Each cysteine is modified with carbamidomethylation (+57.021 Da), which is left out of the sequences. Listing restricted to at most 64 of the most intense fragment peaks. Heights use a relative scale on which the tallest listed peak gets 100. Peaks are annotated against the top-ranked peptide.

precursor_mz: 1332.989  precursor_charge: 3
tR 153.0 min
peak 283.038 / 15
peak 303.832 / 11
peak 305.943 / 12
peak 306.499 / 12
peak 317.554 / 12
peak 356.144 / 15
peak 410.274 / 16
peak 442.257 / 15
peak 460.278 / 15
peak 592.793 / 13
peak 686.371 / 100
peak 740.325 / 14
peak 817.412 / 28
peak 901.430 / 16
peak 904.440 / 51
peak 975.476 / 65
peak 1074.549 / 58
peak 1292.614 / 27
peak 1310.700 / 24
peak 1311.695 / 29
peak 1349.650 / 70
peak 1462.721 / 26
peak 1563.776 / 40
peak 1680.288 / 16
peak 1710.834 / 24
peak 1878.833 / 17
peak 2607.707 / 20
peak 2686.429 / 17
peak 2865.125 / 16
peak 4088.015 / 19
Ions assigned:
m/z 460.278: y4
m/z 686.371: y6
m/z 817.412: y7
m/z 904.440: y8
m/z 975.476: y9
m/z 1074.549: y10
m/z 1292.614: y12
m/z 1349.650: y13
m/z 1462.721: y14
m/z 1563.776: y15
m/z 1710.834: y16
m/z 410.274: b4
m/z 1310.700: b12
m/z 356.144: internal PEE
m/z 1311.695: b12 13C
Best hit: KAPLPADLEEFVEGSGDDGFIVFTLGSMVASMPEEIAK, 0.90
Formula: C179H278N40O59S2
Explained intensity: 72%
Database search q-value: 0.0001
From protein: UDP-glucuronosyltransferase (UGT1A1, A0A671XNX3)
Taxon: Sparus aurata
Measured neutral mass: 3995.945 Da
Order not shown by the fragments: K1-L4, P5-V12, E13-V22, S27-M28, P33-E34, E35-K38

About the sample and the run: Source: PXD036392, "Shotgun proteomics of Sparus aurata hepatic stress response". The sample originates from Sparus aurata. Recorded for this sample: material: liver; trial: net handling; time: 45 days. Enzyme: trypsin. Data were collected on Q Exactive.